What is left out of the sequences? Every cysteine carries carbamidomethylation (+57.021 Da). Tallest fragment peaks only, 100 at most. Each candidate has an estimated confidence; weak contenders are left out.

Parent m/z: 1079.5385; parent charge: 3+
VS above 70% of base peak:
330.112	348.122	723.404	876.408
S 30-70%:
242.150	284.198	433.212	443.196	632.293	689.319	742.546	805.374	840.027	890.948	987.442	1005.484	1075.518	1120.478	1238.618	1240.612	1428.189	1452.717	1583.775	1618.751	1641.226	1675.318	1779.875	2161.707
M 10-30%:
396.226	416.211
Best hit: GENVSTTEVEGILQPVMDVEDATVYGVTVGK (tentative)
Measured neutral mass: 3235.594 Da
What each peak is:
internal GIL	284.198
internal PVMD	443.196
b7	689.319
y7	723.404
y12	1238.618
y14	1452.717
y15	1583.775
y17	1779.875

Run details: The digest was prepared with trypsin. The fragmentation method was HCD.